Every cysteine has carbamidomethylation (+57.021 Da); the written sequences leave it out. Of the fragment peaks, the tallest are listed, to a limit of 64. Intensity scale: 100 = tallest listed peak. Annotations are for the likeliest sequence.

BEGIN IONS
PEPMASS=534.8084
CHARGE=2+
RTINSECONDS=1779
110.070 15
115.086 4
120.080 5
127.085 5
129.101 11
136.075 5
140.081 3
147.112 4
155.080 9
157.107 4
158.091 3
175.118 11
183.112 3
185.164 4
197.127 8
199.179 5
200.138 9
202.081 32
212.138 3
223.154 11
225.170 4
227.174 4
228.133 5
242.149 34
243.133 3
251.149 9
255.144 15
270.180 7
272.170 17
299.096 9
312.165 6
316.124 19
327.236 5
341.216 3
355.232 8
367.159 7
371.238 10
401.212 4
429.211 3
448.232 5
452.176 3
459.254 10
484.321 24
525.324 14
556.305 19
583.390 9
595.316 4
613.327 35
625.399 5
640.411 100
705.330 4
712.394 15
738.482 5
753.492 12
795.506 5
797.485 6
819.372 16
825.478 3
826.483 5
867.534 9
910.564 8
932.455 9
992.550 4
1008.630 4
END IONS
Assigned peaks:
* 175.118 = y1
* 272.170 = y2
* 371.238 = y3
* 484.321 = y4
* 583.390 = y5
* 640.411 = y6
* 753.492 = y7
* 867.534 = y8
* 202.081 = b2
* 316.124 = b3
* 429.211 = b4
* 157.107 = y1-H2O
* 158.091 = y1-NH3
* 255.144 = y2-NH3
* 299.096 = b3-NH3
* 401.212 = a4
* 197.127 = int VP
* 200.138 = int NI-CO
* 228.133 = int NI
* 270.180 = int IGV
Leading candidate: SNNIGVIVPR (99%)
Formula: C46H81N15O14
Monoisotopic mass: 1067.6087 Da
Matched intensity: 47%
Protein match: Transcriptional regulator, LacI family (Fjoh_4257, A5FBZ8)
Protein's organism: Flavobacterium johnsoniae
Precursor neutral mass: 1067.602 Da
Residues the ladder does not order: S1-N2
Further peaks fit a co-eluting peptide: GALLVGPPGTGK, 2+, precursor 533.81. Ions: y1 147.112, b3 242.149, b4 355.232, y5 459.254, y6 556.305, y7 613.327, y8 712.394, y9 825.478

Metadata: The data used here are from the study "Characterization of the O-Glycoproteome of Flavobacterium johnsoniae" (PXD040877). The sample comes from Flavobacterium johnsoniae UW101. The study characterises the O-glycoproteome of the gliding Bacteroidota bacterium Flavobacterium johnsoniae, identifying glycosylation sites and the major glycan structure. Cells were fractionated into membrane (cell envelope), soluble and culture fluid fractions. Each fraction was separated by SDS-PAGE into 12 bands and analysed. Experimental condition: strain: UW101; material: soluble fraction; extract: SDS-PAGE gel bands, trypsin digest. Protein cleavage by trypsin. Analysis was carried out on Orbitrap Fusion Lumos.